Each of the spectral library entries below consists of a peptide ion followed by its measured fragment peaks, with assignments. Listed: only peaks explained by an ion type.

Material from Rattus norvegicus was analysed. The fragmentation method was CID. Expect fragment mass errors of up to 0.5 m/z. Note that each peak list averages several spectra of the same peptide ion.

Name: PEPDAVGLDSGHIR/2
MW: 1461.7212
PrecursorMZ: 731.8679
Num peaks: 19
227.10 3 b2+
439.30 3 b4+
510.20 3 b5+
569.40 23 y5+
619.10 100 y12++
684.30 13 y6+
685.30 4 y6+ isotope
797.40 5 y7+
854.40 36 y8+
855.40 15 y8+ isotope
894.30 9 b9+
953.40 10 y9+
954.60 4 y9+ isotope
981.40 2 b10+
1024.50 9 y10+
1025.60 5 y10+ isotope
1236.50 17 y12+
1237.50 9 y12+ isotope
1288.40 2 b13+
Conf.: 99%

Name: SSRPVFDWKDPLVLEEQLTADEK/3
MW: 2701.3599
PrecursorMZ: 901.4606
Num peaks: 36
563.30 14 y5+
610.00 46 b10++
674.40 8 b6+
676.40 10 y6+ or b17+++
715.10 13 b12++
743.10 13 y13++
764.60 41 b13++
789.40 100 b7+
790.40 40 b7+ isotope
804.40 8 y7+
821.20 25 b14++
864.90 10 y15++
885.70 22 b15++
933.40 17 y8+
949.90 9 b16++
957.70 73 y16++
975.40 25 b8+
976.50 13 b8+ isotope
1014.20 11 b17++
1062.40 32 y9+
1063.40 16 y9+ isotope
1070.80 17 b18++
1103.50 18 b9+
1104.60 11 b9+ isotope
1156.80 11 b20++
1175.50 49 y10+
1176.50 29 y10+ isotope
1214.30 52 b21++
1218.50 35 b10+
1219.50 23 b10+ isotope
1274.50 16 y11+
1275.60 10 y11+ isotope
1278.80 13 b22++
1484.60 27 y13+
1485.70 20 y13+ isotope
1599.70 10 y14+
Conf.: 99%

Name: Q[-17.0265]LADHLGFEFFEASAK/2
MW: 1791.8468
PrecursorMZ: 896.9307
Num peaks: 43
305.20 3 y3+
376.30 4 y4+
505.30 4 y5+
520.30 14 a5+
530.20 3 b5-H2O+
548.30 45 b5+
549.30 5 b5+ isotope
633.30 12 a6+
643.40 4 b6-H2O+
652.30 9 y6+
661.30 35 b6+
662.20 5 b6+ isotope
692.00 26 y12++
718.30 13 b7+
749.50 7 y13++
799.20 15 y7+
800.30 4 y7+ isotope
865.50 15 b8+
866.50 4 b8+ isotope
888.00 32 prec-H2O++
888.70 9 prec-NH3++
928.50 14 y8+
929.50 5 y8+ isotope
976.30 3 b9-H2O+
994.60 16 b9+
995.40 5 b9+ isotope
1075.60 15 y9+
1076.60 4 y9+ isotope
1114.40 4 y10-H2O+
1132.50 100 y10+
1133.40 36 y10+ isotope
1141.40 15 b10+
1142.60 4 b10+ isotope
1245.50 32 y11+
1246.60 13 y11+ isotope
1288.70 7 b11+
1289.60 3 b11+ isotope
1417.60 13 b12+
1488.70 8 b13+
1575.80 4 b14+
1628.80 4 b15-H2O+
1629.90 3 b15-H2O+ isotope
1646.90 3 b15+
Conf.: 99%

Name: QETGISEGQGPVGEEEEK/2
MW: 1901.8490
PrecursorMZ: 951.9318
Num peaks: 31
399.10 17 b4-NH3+
511.30 7 b5-H2O+
512.20 23 b5-NH3+
513.30 9 b5-NH3+ isotope
534.30 17 y4+
599.20 10 b6-NH3+
720.30 94 y6+
721.30 27 y6+ isotope
727.30 15 b7-H2O+
773.20 15 y15++
823.30 22 y16++
916.40 33 y8+
917.40 17 y8+ isotope
930.30 16 b9+
931.30 7 b9+ isotope
943.10 65 prec-H2O++
970.30 8 b10-NH3+
973.40 51 y9+
974.50 24 y9+ isotope
1084.40 11 b11+
1085.50 7 b11+ isotope
1158.50 81 y11+
1159.40 47 y11+ isotope
1165.50 12 b12-H2O+
1287.60 27 y12+
1288.50 17 y12+ isotope
1374.60 100 y13+
1375.50 52 y13+ isotope
1544.60 8 y15+
1609.70 7 b16-H2O+
1645.70 9 y16+
Conf.: 99%

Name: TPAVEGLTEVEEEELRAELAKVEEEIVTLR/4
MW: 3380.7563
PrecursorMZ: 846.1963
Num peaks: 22
369.30 5 b4+
389.30 5 y3+
488.40 7 y4+
498.30 5 b5+
601.40 8 y5+
650.40 4 b7-H2O+
730.50 12 y6+
731.50 5 y6+ isotope
859.50 7 y7+
905.90 50 y23+++
943.50 18 y24+++
962.60 100 y25+++
970.60 4 y8-H2O+
988.50 21 y8+
989.60 10 y8+ isotope
992.20 5 b18++
999.70 34 y17++
1038.60 61 y27+++
1048.70 5 b19++
1062.30 71 y28+++
1087.60 20 y9+
1088.60 10 y9+ isotope
Conf.: 99%

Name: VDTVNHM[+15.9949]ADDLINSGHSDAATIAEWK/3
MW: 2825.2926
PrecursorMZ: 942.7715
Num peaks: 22
333.30 12 y2+
533.30 11 y4+
666.40 8 b6+
743.90 14 y14++
818.50 8 y7+
866.40 11 b8-H2O+
871.50 61 y8-H2O+ or y24+++
889.60 100 y8+
890.60 34 y8+ isotope
912.20 8 b17++
914.20 21 y17++
999.50 10 b9+
1007.60 10 y19++
1040.50 13 b20++
1081.10 12 y20++
1082.00 18 b21-H2O++
1091.30 25 b21++ or y10+
1114.40 14 b10+
1149.80 17 y21++
1206.80 21 y22++
1228.50 9 y11+
1229.70 7 y11+ isotope
Conf.: 99%